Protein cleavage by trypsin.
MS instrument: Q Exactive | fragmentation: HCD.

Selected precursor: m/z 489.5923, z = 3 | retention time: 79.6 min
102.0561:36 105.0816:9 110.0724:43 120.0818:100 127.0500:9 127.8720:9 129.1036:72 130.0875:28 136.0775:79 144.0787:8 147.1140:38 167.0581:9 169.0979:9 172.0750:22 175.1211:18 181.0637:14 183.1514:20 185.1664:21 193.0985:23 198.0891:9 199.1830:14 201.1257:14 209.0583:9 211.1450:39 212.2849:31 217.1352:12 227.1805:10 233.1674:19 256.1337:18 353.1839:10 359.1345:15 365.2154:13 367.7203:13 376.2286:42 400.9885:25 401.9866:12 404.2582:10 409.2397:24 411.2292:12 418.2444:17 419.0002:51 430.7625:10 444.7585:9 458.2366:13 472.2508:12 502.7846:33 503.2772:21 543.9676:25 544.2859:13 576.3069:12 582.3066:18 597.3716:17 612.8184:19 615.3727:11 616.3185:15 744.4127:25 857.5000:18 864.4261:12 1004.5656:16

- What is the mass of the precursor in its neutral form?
  Evaluating 3 × (m/z − 1.00728) gives 1465.755 Da.

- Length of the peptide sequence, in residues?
  Residue count: 13.

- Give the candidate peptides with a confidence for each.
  {"NGAGYFLEHLAFK": 0.99}

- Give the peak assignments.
  imm(E) (102.0561); imm(H) (110.0724); imm(F) (120.0818); y1-18 (129.1036); y1-17 (130.0875); imm(Y) (136.0775); a2 (144.0787); y1 (147.1140); b2 (172.0750); y3 (365.2154); y8^2 (502.7846); y10^2 (612.8184); y5 (615.3727); y6 (744.4127); y7 (857.5000); y8 (1004.5656)

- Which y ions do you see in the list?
  y1, y3, y5, y6, y7, y8 and y10.

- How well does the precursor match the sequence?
  Theoretical m/z = 489.5857, thus error = +13.4 ppm.

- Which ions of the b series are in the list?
  b2.